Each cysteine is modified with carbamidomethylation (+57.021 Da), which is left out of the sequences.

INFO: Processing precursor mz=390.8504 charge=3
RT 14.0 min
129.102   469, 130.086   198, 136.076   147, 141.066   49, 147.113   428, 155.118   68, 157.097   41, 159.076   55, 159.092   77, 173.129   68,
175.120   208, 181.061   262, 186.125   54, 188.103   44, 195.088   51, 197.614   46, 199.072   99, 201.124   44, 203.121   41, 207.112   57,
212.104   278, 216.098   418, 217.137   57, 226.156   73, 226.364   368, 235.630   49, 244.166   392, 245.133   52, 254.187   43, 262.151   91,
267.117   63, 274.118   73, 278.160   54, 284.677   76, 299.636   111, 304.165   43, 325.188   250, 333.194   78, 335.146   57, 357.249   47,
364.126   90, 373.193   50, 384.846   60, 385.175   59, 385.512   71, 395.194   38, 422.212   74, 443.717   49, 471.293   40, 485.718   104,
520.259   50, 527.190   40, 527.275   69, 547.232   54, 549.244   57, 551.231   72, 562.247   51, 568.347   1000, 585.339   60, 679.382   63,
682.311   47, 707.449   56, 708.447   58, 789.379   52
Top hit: EDHYVGHWK (98%)
Monoisotopic mass: 1169.5254 Da
Mass error: +3.4 ppm
Intensity explained: 24%
Bond coverage: 4 of 8
Taxon: Homo sapiens
Precursor neutral mass: 1169.529 Da
Residues whose order the peaks leave open: E1-V5
Annotation:
y1+ +K: 147.113
y2+ +W: 333.194
y3++ +H: 235.630
y4+ +G: 527.275
y1-H2O+: 129.102
y1-NH3+: 130.086
b3-H2O+: 364.126
b4-H2O+: 527.190
precursor-H2O+++: 384.846
precursor-NH3+++: 385.175
imm(Y): 136.076
imm(W): 159.092
precursor-NH3+++ 13C: 385.512

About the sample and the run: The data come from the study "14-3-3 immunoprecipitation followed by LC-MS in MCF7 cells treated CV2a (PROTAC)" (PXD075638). The sample was sourced from Homo sapiens. Protease used: trypsin. The peptide ions were fragmented by HCD; the mass spectrometer was Orbitrap Exploris 480.